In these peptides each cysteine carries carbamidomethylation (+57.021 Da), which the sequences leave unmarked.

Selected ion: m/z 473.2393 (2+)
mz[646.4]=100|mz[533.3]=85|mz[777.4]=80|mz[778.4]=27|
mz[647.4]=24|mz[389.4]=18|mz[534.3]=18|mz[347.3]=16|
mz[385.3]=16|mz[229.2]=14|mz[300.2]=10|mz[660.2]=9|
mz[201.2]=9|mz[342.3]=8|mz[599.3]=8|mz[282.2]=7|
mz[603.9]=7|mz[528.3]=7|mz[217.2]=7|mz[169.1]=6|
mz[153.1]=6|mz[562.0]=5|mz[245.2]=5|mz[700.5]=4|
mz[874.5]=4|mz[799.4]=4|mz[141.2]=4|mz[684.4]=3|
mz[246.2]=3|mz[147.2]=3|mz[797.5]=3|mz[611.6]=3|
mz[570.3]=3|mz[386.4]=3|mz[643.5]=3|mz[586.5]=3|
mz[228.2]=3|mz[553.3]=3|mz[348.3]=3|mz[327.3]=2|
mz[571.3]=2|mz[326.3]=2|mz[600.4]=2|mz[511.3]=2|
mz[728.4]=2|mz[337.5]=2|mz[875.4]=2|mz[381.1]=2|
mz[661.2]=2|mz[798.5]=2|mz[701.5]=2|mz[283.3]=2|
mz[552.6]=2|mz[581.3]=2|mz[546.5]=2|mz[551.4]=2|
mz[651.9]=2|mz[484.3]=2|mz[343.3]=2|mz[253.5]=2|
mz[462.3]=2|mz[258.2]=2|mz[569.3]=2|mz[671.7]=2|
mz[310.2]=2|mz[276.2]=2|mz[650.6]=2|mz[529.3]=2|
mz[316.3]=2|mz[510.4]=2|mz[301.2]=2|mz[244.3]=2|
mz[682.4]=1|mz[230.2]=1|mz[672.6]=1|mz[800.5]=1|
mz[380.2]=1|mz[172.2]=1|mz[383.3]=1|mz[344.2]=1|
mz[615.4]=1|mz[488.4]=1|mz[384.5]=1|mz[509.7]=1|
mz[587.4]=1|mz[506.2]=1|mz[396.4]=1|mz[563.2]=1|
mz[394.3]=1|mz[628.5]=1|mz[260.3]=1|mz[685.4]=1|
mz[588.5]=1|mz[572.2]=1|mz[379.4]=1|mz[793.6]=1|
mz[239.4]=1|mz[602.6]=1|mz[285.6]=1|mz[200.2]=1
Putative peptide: APMIADAEK 99%
Modified residues: none
Molecular formula: C40H68N10O14S
Theoretical neutral mass: 944.4637 Da
Error: +0.3 ppm
Matched intensity: 68%
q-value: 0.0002
Organism: Bdellovibrio bacteriovorus
Observed mass: 944.464 Da
Order not fixed by the main ion series: A5-D6, A7-E8
Ions assigned: y6 at 646.4, y5 at 533.3, y7 at 777.4, y7 isotope at 778.4, y6 isotope at 647.4, y7^2+ at 389.4, y5 isotope at 534.3, y3 at 347.3, a4 at 385.3, b3 at 300.2, b6 at 599.3, b3-18 at 282.2, b2 at 169.1, y8 at 874.5, b8 at 799.4, a2 at 141.2, y1 at 147.2, b6 isotope at 600.4, y8 isotope at 875.4, b8 isotope at 800.5

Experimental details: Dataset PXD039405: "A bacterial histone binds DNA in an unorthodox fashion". Recorded for this sample: organism: Bdellovibrio bacteriovorus; material: cells; extract: sucrose gradient top fraction (soluble cytosolic proteins); method: LTQ Orbitrap Velos, CID, 120 min stepped gradient. The peptides come from proteins digested with trypsin. Peptide fragmentation: CID. MS2 resolution: low (0.5 m/z tolerance).